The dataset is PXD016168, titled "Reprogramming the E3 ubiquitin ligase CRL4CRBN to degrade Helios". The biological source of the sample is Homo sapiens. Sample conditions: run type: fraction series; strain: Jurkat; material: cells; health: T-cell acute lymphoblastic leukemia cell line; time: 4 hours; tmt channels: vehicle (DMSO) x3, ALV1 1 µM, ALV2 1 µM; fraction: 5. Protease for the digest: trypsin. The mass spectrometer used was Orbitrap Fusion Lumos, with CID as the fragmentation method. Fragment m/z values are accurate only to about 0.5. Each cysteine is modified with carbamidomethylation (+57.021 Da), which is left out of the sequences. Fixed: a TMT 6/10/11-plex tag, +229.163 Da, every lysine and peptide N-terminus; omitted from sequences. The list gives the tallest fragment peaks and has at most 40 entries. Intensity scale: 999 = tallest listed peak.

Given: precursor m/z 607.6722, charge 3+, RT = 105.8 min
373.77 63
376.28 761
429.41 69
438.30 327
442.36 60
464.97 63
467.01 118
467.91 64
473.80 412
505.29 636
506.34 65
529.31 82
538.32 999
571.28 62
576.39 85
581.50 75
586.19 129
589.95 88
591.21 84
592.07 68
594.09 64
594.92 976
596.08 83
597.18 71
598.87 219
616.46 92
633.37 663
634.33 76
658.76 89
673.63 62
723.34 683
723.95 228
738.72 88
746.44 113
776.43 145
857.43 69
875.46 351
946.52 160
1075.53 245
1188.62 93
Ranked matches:
1) GDSSSLVAELQEK	0.99
PTMs: only the fixed ones; Monoisotopic mass: 1819.9933 Da; Precursor mass error: +0.8 ppm; Explained intensity: 79%; Bonds covered: 7 of 12; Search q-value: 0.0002; Source protein: RB1-inducible coiled-coil protein 1 (RB1CC1, Q8TDY2); Neutral mass: 1819.995 Da; Order not shown by the fragments: G1-S4, S5-L6, A8-E9
Peak identities: 373.77 y4 2+; 376.28 y1; 438.30 b7 2+; 473.80 y6 2+ or b8 2+; 505.29 y2; 506.34 y2 isotope; 529.31 b9-H2O 2+; 538.32 b9 2+; 576.39 b4; 594.92 b10 2+; 633.37 y3; 634.33 y3 isotope; 658.76 b11 2+; 723.34 b12 2+; 746.44 y4; 776.43 b6; 875.46 y5 or b7; 946.52 y6 or b8; 1075.53 b9; 1188.62 b10